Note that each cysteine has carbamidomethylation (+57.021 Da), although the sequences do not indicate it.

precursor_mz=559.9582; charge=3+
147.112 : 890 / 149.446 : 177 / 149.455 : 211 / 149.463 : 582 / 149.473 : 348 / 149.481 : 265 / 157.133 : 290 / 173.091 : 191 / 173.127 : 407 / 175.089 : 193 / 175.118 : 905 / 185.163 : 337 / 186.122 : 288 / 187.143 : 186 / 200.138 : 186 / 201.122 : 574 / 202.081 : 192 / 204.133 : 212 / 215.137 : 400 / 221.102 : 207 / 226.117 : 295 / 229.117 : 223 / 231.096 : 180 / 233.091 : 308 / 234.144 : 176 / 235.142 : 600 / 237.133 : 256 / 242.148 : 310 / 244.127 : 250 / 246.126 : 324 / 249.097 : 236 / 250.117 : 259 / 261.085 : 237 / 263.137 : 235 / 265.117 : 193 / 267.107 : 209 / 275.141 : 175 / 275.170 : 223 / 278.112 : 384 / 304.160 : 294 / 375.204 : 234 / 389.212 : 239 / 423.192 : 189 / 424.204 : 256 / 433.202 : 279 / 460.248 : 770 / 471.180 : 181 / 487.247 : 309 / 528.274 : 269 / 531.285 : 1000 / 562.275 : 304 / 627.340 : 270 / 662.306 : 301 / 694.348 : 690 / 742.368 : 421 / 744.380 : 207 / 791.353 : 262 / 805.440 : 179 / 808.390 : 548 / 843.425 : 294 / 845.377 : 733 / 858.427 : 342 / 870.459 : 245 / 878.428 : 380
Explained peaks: {"y1": 175.118, "y3": 389.212, "y4": 460.248, "y5": 531.285, "y6": 694.348, "y7": 808.390, "b2": 186.122, "b5": 528.274, "b6": 627.340, "b7": 742.368, "b8": 870.459, "AAV internal": 242.148}
Top hit: KGQDVVDKNYAAVDR
Match probability: 98%
Other contenders: none
Molecular formula: C71H116N22O25 | Monoisotopic mass: 1676.8482 Da | Error: +2.7 ppm | Share of listed intensity explained: 28% | Stretches of unproven order: K1-G2, Q3-V5, V13-D14

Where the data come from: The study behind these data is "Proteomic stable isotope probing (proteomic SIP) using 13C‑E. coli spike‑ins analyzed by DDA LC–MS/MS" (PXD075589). Conditions of this sample: organism: mouse gut microbiome with Escherichia coli spike-in; material: feces peptides spiked with E. coli peptides; treatment: 13C-labeled E. coli peptide spike-in; dose: 50 atom% 13C. Digestion enzyme: trypsin. Note that the data were acquired on Orbitrap Fusion with HCD fragmentation.